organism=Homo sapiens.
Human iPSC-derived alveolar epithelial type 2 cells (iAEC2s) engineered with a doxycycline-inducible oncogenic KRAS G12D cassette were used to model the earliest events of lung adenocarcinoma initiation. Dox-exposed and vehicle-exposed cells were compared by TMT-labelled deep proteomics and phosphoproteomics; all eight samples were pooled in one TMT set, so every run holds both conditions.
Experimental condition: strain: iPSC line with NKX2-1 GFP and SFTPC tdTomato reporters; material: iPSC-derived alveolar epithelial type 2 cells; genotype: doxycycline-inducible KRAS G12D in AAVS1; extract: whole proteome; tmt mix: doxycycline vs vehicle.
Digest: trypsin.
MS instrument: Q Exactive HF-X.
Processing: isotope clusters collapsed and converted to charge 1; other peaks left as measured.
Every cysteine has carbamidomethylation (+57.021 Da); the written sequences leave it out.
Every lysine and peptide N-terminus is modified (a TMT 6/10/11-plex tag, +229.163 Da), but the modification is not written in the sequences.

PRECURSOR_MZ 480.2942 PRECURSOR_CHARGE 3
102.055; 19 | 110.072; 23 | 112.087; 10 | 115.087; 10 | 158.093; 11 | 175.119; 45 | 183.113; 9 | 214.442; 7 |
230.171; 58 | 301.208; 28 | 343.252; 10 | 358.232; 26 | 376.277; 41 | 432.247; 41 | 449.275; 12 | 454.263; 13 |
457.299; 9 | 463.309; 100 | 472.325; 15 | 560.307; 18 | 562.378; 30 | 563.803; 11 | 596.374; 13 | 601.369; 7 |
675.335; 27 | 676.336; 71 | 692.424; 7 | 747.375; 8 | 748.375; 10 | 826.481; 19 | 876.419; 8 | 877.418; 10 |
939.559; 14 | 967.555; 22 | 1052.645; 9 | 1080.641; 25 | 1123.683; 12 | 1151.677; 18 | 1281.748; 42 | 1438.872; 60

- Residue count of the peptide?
  It has 10 residues.

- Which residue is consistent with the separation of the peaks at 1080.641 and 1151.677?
  Difference 71.036, in line with alanine (A) (residue mass 71.037).

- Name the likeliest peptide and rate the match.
  QVRPQELALR
How sure: high

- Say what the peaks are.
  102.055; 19 [imm. E] | 110.072; 23 [n/a] | 112.087; 10 [imm. R-17] | 115.087; 10 [n/a] | 158.093; 11 [y1-17] | 175.119; 45 [y1] | 183.113; 9 [n/a] | 214.442; 7 [n/a] |
230.171; 58 [intact tag] | 301.208; 28 [n/a] | 343.252; 10 [n/a] | 358.232; 26 [b1] | 376.277; 41 [n/a] | 432.247; 41 [n/a] | 449.275; 12 [n/a] | 454.263; 13 [n/a] |
457.299; 9 [b2] | 463.309; 100 [n/a] | 472.325; 15 [y4] | 560.307; 18 [n/a] | 562.378; 30 [n/a] | 563.803; 11 [n/a] | 596.374; 13 [b3-17] | 601.369; 7 [y5] |
675.335; 27 [n/a] | 676.336; 71 [n/a] | 692.424; 7 [n/a] | 747.375; 8 [n/a] | 748.375; 10 [n/a] | 826.481; 19 [y7] | 876.419; 8 [n/a] | 877.418; 10 [n/a] |
939.559; 14 [a6] | 967.555; 22 [b6] | 1052.645; 9 [a7] | 1080.641; 25 [b7] | 1123.683; 12 [a8] | 1151.677; 18 [b8] | 1281.748; 42 [n/a] | 1438.872; 60 [parent]

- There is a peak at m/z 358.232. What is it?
  You are looking at b1 at m/z 358.232, which corresponds to the first residue (Q), charge 1+.

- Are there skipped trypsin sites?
  None present.

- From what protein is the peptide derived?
  Isoform 3 of Transcriptional coactivator YAP1 (YAP1, P46937-3), residues 290 to 299.

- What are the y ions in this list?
  y1, y4, y5 and y7.